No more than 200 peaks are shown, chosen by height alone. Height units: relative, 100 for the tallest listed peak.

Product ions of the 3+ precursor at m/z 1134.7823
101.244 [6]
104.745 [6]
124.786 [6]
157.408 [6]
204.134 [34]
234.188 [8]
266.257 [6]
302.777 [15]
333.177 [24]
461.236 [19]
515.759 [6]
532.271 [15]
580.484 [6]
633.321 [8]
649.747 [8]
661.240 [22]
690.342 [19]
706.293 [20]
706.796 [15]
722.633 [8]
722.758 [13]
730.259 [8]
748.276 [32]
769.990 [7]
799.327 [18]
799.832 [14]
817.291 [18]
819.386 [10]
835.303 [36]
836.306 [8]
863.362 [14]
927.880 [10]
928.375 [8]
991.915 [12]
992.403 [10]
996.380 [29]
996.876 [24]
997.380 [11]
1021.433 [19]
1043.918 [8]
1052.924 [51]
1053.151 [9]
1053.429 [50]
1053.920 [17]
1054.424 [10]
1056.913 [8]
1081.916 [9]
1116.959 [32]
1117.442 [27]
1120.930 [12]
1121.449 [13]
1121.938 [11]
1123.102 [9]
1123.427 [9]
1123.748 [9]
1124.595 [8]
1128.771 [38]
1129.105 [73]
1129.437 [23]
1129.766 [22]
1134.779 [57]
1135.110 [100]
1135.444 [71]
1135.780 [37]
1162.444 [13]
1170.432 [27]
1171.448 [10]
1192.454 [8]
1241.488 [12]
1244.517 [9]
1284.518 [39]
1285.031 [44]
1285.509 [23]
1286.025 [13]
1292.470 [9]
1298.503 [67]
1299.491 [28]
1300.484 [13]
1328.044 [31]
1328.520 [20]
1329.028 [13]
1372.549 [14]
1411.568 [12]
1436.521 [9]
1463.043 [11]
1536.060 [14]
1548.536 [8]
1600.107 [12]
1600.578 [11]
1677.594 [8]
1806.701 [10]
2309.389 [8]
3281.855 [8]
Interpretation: EGGGDSSASSPTEEEQEQGEIGAC[Methylthio]SDEGTAQEGK
P(correct): 99%
Next best: -
Formula: C130H204N38O65S2
Theoretical neutral mass: 3401.3267 Da
Precursor mass error: -0.5 ppm
Share of listed intensity explained: 58%
Bond coverage: 20 of 33
Protein's organism: Homo sapiens
Observed mass: 3401.325 Da
Order taken from the database: E1-A8, P11-E13, G19-E20, S25-D26, G33-K34
Assigned peaks:
y2+: 204.134
y3+: 333.177
y4+: 461.236
y5+: 532.271
y6+: 633.321
y13++: 649.747
b8+: 661.240
y7+: 690.342
y14++: 706.293
y14++ M+1: 706.796
b9-H2O+: 730.259
b9+: 748.276
y16++: 799.327
y16++ M+1: 799.832
b10-H2O+: 817.291
y8+: 819.386
b10+: 835.303
b10+ M+1: 836.306
y17++: 863.362
y18++: 927.880
y18++ M+1: 928.375
y19++: 991.915
y10+: 1021.433
y21++: 1120.930
prec-H2O+++: 1128.771
prec-H2O+++ M+1: 1129.105
prec-H2O+++ M+2: 1129.437
prec-H2O+++ M+3: 1129.766
prec+++: 1134.779
prec+++ M+1: 1135.110
prec+++ M+2: 1135.444
prec+++ M+3: 1135.780
b13+: 1162.444
y11+: 1170.432
y12+: 1241.488
y24++: 1284.518
y13+: 1298.503
y25++: 1328.044
y14+: 1411.568
y32-NH3++: 1600.107

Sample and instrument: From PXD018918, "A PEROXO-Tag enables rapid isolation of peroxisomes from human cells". Sample: Homo sapiens. The sample: strain: HEK293T; material: whole-cell lysate; extract: none (whole-cell digest); pool: Control-PEROXO and HA-PEROXO cells combined, high pH fractionated. The proteins had been digested by trypsin. Instrument: Q Exactive HF-X.